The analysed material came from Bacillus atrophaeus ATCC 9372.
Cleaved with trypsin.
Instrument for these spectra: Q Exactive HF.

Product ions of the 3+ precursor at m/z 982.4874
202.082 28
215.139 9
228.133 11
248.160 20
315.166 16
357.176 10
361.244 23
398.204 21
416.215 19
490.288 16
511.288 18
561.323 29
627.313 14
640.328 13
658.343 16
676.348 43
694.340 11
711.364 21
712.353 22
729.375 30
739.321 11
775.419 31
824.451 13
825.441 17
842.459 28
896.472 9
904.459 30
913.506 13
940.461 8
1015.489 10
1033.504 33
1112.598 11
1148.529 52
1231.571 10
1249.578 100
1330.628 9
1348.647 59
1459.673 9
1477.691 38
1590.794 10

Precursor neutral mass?
2944.440 Da; that is (m/z − 1.00728) times 3.

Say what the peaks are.
y11	1249.578
y12	1348.647
y10	1148.529
y6	676.348
y13	1477.691
y9	1033.504
y7	775.419
b7	729.375
y8	904.459
y5	561.323
b2	202.082
b8	842.459
y3	361.244
b7-17	712.353
b4-18	398.204
b7-18	711.364
y2	248.160
b4	416.215
b5-18	511.288
b8-17	825.441
b3	315.166
y4	490.288
b6	658.343
b6-18	640.328
b9	913.506
b8-18	824.451
b11	1112.598
int(NL)	228.133
int(ENL)	357.176
y9-18	1015.489
y11-18	1231.571
int(LT)	215.139
y13-18	1459.673
b9-17	896.472
y12-18	1330.628

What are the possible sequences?
SNLTLEAIAQAENLEVTDEEVDAELTK
Certainty: 99%